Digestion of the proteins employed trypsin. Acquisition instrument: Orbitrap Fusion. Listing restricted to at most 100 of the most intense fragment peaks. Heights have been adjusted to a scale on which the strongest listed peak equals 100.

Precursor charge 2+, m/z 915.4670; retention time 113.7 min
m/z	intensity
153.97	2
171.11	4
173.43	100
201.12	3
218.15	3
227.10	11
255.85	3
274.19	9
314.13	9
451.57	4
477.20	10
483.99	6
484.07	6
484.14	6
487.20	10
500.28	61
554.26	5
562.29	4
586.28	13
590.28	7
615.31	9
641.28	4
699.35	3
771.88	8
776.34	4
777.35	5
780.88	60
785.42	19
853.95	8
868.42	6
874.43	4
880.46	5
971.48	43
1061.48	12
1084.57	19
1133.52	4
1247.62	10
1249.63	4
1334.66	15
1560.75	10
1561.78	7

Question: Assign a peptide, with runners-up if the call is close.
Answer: {"IGVPESYLGEGLDPEVR": 0.99}

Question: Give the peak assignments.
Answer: 171.11 b2, 227.10 internal PE, 274.19 y2, 314.13 internal PES, 477.20 internal PESY, 500.28 y4, 615.31 y5, 771.88 y14-H2O 2+, 780.88 y14 2+, 785.42 y7, 971.48 y9, 1084.57 y10, 1247.62 y11, 1334.66 y12, 1560.75 y14

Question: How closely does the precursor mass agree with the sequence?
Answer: Against the calculated m/z of 915.4676, the error is -0.7 ppm.